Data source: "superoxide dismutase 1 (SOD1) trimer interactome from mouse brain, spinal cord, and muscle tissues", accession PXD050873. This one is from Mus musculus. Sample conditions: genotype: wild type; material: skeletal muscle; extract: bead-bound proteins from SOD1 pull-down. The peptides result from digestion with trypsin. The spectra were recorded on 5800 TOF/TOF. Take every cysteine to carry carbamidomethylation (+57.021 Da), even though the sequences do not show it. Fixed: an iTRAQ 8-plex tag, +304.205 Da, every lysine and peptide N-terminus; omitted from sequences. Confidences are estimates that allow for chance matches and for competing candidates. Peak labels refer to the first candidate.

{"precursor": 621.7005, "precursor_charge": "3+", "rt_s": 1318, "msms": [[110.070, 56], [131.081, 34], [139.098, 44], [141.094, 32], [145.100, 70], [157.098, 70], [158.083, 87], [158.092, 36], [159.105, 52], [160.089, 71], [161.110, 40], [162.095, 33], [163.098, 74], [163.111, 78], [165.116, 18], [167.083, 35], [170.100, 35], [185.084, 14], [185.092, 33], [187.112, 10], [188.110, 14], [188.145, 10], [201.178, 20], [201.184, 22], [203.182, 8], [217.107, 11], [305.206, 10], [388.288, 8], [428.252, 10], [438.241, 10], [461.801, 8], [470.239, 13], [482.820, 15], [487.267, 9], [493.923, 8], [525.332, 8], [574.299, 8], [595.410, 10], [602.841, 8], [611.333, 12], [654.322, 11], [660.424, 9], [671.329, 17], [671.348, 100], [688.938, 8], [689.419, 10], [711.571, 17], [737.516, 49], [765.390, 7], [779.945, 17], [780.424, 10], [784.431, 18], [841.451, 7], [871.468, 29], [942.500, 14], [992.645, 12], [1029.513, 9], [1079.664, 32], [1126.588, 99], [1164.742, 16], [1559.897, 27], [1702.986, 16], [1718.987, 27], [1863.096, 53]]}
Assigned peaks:
y1-NH3	158.092
y5-NH3	470.239
y5	487.267
y6	574.299
y7-NH3	654.322
y7	671.348
b1	737.516
y8	784.431
y9	871.468
y10	942.500
b4	992.645
b5	1079.664
y12	1126.588
parent	1863.096
Peptide call: KPSASLPSPSGAR [near certain, 99%]
Modifications: only the fixed ones
Molecular formula: C67[13C]14H139N23[15N]2O24
Share of listed intensity explained: 27%
Organism: Mus musculus
Measured neutral mass: 1862.080 Da
Residues whose order the peaks leave open: P2-S3, P9-R13